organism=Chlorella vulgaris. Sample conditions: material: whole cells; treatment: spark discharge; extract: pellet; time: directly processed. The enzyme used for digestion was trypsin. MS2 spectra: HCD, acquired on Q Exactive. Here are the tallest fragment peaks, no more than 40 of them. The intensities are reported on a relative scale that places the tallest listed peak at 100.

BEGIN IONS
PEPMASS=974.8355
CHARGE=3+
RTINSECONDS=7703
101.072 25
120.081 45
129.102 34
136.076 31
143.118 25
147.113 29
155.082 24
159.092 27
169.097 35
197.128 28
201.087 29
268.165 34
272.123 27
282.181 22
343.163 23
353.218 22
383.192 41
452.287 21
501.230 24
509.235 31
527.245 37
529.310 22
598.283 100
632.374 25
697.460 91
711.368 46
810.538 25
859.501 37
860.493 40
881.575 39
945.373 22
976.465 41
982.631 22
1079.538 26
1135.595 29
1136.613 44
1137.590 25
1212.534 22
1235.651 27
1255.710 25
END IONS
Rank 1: AEAASAAEDEPAVVVEQDGTTALPALAVVK [0.90]
Modifications: none
Chemical formula: C126H208N32O47
Theoretical neutral mass: 2921.4870 Da
Mass error: -0.8 ppm
Explained intensity: 41%
Organism: Chlorella vulgaris
Observed mass: 2921.485 Da
Stretches of unproven order: A1-E2, S5-A6, A7-E10, P11-V13, V14-Q17, D18-T20, P24-V29
Annotation:
imm Q 101.07
y(1)-H2O 129.10
y(1) 147.11
b(2) 201.09
internal PAV 268.17
b(3) 272.12
internal ALP 282.18
b(4) 343.16
internal ALPA 353.22
internal PALAV 452.29
b(6) 501.23
y(7) 697.46
y(8) 810.54
y(9) 881.58
b(10) 945.37
y(10) 982.63
b(13) 1212.53
y(13) 1255.71